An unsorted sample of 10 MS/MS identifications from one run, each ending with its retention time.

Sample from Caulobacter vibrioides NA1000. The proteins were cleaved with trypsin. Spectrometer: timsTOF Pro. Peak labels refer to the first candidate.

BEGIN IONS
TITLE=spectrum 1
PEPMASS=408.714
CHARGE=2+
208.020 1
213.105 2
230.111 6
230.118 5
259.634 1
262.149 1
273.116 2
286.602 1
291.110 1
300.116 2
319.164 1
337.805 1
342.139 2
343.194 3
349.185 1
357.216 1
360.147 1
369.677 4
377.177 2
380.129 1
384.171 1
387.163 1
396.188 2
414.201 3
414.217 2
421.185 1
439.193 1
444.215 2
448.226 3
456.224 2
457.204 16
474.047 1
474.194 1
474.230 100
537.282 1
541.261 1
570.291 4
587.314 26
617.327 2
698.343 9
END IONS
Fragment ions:
mz,ion
377.177,y3+ +SDR
474.230,y4+ +P
587.314,y5+ +I
230.111,b2+ +TQ
343.194,b3+ +I
273.116,y2-NH3+
360.147,y3-NH3+
456.224,y4-H2O+
457.204,y4-NH3+
570.291,y5-NH3+
698.343,y6-NH3+
349.185,y6-H2O++
300.116,PSD internal
ID: TQIPSDR
Posterior probability: 0.95
RT: 11.6 min

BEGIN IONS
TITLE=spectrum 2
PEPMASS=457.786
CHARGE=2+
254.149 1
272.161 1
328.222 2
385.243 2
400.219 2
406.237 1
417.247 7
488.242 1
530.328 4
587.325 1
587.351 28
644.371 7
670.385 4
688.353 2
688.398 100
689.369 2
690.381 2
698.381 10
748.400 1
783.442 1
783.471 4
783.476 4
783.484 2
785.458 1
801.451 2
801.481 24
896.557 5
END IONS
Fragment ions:
mz,ion
417.247,y3+ +LER
530.328,y4+ +I
587.351,y5+ +G
688.398,y6+ +T
801.481,y7+ +L
328.222,b3+ +ILT
385.243,b4+ +G
400.219,y3-NH3+
670.385,y6-H2O+
783.471,y7-H2O+
254.149,LTG-H2O internal
272.161,LTG internal
ID: ILTGILER
Posterior probability: 0.99
RT: 34.9 min

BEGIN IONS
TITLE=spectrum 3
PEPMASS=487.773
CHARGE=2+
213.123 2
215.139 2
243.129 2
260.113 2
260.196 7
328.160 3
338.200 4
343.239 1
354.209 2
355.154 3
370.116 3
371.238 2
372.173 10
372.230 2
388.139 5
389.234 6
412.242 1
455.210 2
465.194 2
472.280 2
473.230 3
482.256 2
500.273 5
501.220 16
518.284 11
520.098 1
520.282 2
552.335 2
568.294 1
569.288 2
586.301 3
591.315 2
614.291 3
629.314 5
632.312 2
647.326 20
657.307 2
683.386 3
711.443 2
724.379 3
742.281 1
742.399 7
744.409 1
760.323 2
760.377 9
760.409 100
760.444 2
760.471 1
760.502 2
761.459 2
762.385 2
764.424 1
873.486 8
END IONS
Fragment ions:
mz,ion
260.196,y2+ +LK
389.234,y3+ +E
518.284,y4+ +E
647.326,y5+ +E
760.409,y6+ +L
873.486,y7+ +L
215.139,b2+ +TL
586.301,b5+ +LEE
500.273,y4-H2O+
629.314,y5-H2O+
742.399,y6-H2O+
568.294,b5-H2O+
501.220,LEEE internal
ID: TLLEEELK
Posterior probability: 0.99
RT: 31.1 min

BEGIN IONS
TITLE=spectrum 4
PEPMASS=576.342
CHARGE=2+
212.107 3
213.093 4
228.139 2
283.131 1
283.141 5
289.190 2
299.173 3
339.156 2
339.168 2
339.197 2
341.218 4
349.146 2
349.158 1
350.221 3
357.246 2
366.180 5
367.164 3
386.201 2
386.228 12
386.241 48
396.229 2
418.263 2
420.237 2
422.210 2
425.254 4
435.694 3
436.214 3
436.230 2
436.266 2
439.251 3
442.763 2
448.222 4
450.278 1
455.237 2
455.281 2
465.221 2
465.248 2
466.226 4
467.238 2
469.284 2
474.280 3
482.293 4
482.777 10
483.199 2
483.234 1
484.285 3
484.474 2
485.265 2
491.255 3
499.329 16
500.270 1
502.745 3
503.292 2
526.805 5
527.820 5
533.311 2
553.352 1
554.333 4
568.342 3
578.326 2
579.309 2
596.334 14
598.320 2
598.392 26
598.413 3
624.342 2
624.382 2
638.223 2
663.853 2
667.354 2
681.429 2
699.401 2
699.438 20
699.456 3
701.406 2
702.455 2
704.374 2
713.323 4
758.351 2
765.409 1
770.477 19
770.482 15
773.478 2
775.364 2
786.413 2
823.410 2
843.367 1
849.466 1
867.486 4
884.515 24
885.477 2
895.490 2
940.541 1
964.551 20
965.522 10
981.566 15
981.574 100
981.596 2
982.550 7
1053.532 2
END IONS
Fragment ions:
mz,ion
289.190,y3+ +AAK
386.241,y4+ +P
499.329,y5+ +I
598.392,y6+ +V
699.438,y7+ +T
350.221,y7++
770.477,y8+ +A
884.515,y9+ +N
442.763,y9++
981.574,y10+ +P
526.805,y11++ +A
482.293,y5-NH3+
681.429,y7-H2O+
341.218,y7-H2O++
867.486,y9-NH3+
964.551,y10-NH3+
482.777,y10-NH3++
436.214,b5-NH3+
283.141,APN internal
386.201,NATV internal
ID: VAPNATVIPAAK
Posterior probability: 0.99
RT: 24.8 min

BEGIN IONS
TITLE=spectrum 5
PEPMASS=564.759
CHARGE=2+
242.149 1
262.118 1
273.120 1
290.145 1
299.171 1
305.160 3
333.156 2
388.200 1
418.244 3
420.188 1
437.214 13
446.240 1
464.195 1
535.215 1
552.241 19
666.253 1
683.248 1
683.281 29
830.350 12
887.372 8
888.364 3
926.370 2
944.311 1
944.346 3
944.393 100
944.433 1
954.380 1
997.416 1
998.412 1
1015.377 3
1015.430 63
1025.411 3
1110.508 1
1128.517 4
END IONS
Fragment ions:
mz,ion
290.145,y2+ +DR
437.214,y3+ +F
552.241,y4+ +D
683.281,y5+ +M
830.350,y6+ +F
887.372,y7+ +G
944.393,y8+ +G
1015.430,y9+ +A
242.149,b3+ +IAG
299.171,b4+ +G
446.240,b5+ +F
273.120,y2-NH3+
420.188,y3-NH3+
535.215,y4-NH3+
666.253,y5-NH3+
997.416,y9-H2O+
998.412,y9-NH3+
418.244,a5+
1128.517,prec+
262.118,GGF internal
333.156,AGGF internal
ID: IAGGFMDFDR
Posterior probability: 0.99
RT: 38.4 min

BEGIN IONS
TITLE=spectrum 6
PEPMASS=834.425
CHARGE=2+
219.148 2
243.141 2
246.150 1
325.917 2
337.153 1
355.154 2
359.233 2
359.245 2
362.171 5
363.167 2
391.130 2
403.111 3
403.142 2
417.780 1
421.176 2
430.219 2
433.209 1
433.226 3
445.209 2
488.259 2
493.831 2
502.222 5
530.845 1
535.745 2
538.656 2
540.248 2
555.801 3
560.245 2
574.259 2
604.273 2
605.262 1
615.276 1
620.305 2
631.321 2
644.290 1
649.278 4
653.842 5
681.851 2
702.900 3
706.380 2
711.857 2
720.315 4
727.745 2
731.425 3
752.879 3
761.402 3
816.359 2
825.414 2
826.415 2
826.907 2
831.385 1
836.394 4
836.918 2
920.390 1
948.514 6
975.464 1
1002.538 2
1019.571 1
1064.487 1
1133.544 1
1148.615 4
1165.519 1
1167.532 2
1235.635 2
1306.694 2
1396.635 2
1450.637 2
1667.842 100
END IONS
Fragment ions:
mz,ion
359.245,y3+ +LAR
948.514,y8+
1019.571,y9+ +A
1148.615,y10+ +E
1235.635,y11+ +S
1306.694,y12+ +A
653.842,y12++
362.171,b3+ +FVD
433.209,b4+ +A
649.278,b6+ +SE
720.315,b7+ +A
711.857,b13++
1002.538,y9-NH3+
502.222,b5-H2O+
219.148,a2+
825.414,prec-H2O++
1667.842,prec+
ID: FVDASEAAFNKELAR
Posterior probability: 0.99
RT: 31.0 min

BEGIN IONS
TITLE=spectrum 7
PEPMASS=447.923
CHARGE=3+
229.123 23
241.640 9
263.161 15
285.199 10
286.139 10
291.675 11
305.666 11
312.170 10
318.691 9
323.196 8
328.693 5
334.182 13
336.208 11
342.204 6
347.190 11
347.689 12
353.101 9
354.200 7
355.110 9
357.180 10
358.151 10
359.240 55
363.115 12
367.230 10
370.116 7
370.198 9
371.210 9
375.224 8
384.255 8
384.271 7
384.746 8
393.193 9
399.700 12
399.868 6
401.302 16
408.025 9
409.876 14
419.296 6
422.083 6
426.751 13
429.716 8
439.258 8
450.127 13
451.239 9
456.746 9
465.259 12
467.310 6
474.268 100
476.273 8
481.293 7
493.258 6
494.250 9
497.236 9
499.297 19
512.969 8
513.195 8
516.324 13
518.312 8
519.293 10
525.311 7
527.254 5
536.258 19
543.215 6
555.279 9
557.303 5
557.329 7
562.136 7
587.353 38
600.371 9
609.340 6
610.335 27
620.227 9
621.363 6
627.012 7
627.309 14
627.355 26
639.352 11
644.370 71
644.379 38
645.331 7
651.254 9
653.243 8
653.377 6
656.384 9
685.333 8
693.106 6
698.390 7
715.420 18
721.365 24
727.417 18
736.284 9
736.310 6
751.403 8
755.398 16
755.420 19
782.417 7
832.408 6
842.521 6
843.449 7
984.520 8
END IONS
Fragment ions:
mz,ion
359.240,y3+ +LAR
474.268,y4+ +D
587.353,y5+ +L
644.370,y6+ +G
715.420,y7+ +A
285.199,b2+ +KR
384.271,b3+ +V
499.297,b4+ +D
627.355,b5+ +Q
698.390,b6+ +A
755.420,b7+ +G
229.123,y4-NH3++
481.293,b4-H2O+
241.640,b4-NH3++
609.340,b5-H2O+
610.335,b5-NH3+
305.666,b5-NH3++
727.417,a7+
286.139,GLD internal
342.204,LDL internal
ID: KRVDQAGLDLAR
Posterior probability: 0.99
RT: 18.4 min

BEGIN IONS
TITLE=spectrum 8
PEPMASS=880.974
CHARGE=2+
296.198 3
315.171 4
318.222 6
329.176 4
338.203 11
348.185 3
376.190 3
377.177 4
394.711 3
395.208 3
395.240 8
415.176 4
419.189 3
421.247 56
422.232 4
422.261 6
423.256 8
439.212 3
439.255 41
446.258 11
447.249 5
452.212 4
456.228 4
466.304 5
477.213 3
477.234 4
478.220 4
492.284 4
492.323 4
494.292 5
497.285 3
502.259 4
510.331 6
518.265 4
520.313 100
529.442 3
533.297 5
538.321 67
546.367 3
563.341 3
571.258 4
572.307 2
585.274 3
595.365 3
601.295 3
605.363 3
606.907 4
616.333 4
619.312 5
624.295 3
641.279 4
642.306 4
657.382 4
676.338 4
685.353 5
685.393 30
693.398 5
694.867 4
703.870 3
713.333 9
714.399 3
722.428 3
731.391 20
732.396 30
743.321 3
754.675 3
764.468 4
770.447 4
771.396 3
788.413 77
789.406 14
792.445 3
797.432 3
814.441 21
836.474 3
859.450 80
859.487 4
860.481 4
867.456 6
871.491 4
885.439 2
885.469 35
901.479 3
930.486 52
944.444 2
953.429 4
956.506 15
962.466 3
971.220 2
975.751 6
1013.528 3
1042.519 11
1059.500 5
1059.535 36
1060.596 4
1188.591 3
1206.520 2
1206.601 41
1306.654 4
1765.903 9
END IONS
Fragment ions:
mz,ion
446.258,y4+
533.297,y5+ +S
731.391,y7+ +PT
788.413,y8+ +G
394.711,y8++
859.450,y9+ +A
930.486,y10+ +A
1059.535,y11+ +E
1206.601,y12+ +F
703.870,y14++ +TV
616.333,y6-H2O+
771.396,y8-NH3+
1188.591,y12-H2O+
338.203,b3-NH3+
439.255,b4-NH3+
538.321,b5-NH3+
685.393,b6-NH3+
814.441,b7-NH3+
885.469,b8-NH3+
956.506,b9-NH3+
1013.528,b10-NH3+
419.189,FEAA internal
477.234,TVFE internal
ID: QLLTVFEAAGPTSEVAK
Posterior probability: 0.99
RT: 57.4 min

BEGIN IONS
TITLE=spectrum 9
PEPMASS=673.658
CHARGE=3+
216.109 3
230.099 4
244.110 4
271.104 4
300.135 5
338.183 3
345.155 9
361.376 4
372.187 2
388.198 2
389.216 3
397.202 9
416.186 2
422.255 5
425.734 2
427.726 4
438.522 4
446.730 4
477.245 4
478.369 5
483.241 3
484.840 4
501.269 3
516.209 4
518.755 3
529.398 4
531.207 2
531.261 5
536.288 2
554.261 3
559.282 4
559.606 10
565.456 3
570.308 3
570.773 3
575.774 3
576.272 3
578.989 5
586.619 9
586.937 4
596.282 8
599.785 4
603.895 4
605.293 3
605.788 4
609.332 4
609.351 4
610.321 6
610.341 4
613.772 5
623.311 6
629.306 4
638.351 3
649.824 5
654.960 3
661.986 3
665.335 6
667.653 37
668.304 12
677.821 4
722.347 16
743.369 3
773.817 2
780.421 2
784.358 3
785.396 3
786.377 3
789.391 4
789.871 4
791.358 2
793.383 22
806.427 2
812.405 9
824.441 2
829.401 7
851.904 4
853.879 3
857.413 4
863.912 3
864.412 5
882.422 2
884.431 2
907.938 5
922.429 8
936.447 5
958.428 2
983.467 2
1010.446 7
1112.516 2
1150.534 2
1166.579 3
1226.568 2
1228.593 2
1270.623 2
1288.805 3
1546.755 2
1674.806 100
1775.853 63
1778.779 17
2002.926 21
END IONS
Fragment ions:
mz,ion
389.216,y4+
536.288,y5+ +F
665.335,y6+ +E
722.347,y7+ +G
793.383,y8+ +A
397.202,y8++
922.429,y9+ +E
789.391,y15++
1674.806,y16+ +P
1775.853,y17+ +T
244.110,b2+ +GW
345.155,b3+ +T
812.405,b7+
1226.568,b11+
677.821,b13++ +AG
372.187,y4-NH3+
388.198,y8-H2O++
829.401,y16-NH3++
667.653,prec-H2O+++
ID: GWTPDRVPTSEAGEFANGK
Posterior probability: 0.99
RT: 30.2 min

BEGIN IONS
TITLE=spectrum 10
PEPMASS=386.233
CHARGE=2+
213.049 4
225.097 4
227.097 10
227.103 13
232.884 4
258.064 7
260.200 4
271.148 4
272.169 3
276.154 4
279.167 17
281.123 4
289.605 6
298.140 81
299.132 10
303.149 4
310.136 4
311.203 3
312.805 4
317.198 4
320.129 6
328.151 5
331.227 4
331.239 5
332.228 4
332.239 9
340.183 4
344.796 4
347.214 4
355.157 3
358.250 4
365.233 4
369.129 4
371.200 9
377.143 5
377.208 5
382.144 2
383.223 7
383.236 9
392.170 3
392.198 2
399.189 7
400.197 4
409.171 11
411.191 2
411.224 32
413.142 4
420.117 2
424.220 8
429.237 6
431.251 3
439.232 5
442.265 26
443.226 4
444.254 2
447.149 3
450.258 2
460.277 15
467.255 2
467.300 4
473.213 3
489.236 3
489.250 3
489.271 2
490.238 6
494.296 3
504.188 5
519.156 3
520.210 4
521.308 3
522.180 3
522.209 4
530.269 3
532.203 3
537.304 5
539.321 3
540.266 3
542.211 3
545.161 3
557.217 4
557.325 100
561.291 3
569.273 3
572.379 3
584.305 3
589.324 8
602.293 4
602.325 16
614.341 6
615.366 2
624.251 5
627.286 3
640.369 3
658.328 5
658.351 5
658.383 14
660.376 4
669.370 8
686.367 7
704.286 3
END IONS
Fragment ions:
mz,ion
260.200,y2+ +IK
331.239,y3+ +A
460.277,y4+ +E
557.325,y5+ +P
279.167,y5++
658.383,y6+ +T
442.265,y4-H2O+
539.321,y5-H2O+
640.369,y6-H2O+
298.140,PEA internal
328.151,TPE internal
399.189,TPEA internal
411.224,PEAI internal
ID: LTPEAIK
Posterior probability: 0.95
RT: 18.7 min